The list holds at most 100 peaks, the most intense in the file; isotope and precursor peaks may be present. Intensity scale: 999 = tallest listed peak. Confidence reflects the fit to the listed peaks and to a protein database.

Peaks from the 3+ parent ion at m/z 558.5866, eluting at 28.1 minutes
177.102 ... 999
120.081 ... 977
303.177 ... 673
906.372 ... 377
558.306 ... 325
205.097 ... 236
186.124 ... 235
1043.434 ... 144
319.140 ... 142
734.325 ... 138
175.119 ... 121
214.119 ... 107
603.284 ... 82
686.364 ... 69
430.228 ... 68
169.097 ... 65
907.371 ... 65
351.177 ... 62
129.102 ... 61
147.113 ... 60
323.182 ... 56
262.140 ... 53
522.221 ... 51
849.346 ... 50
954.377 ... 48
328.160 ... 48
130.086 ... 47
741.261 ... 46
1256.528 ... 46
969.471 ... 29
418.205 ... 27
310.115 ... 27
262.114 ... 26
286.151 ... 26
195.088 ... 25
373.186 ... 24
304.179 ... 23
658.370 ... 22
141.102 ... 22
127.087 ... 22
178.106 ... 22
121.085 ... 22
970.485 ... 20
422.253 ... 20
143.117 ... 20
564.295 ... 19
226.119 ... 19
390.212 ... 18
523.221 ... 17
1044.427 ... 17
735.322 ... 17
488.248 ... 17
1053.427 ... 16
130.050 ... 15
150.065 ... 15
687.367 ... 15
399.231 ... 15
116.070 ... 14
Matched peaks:
| m/z | ion |
|---|---|
| 120.081 | imm. F |
| 121.085 | imm. F isotope |
| 175.119 | y1 |
| 177.102 | a2 |
| 178.106 | a2 isotope |
| 186.124 | int. NV-CO |
| 195.088 | int. HG |
| 205.097 | b2 |
| 214.119 | int. NV |
| 286.151 | y2-NH3 |
| 303.177 | y2 |
| 304.179 | y2 isotope |
| 310.115 | int. HGD |
| 319.140 | b3 |
| 328.160 | int. NVGG |
| 351.177 | int. GGVH |
| 390.212 | a4 |
| 418.205 | b4 |
| 522.221 | y9++ |
| 603.284 | y5 |
| 734.325 | y6 |
| 735.322 | y6 isotope |
| 849.346 | y7 |
| 906.372 | y8 |
| 907.371 | y8 isotope |
| 1043.434 | y9 |
Interpretation: GFNVGGVHGDMGQDQR (99%)
PTMs: none | Formula: C68H104N24O24S | Theoretical neutral mass: 1672.7376 Da | Precursor mass error: +0.2 ppm | Explained intensity: 78% | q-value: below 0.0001 | Measured neutral mass: 1672.738 Da | Residues the ladder does not order: G1-F2, G5-V7, G12-D14

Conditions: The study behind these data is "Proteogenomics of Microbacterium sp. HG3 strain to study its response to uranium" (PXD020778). Sample from Microbacterium sp. Recorded for this sample: strain: HG3. Peptides were produced with trypsin as the protease. The instrument in this experiment was Q Exactive HF.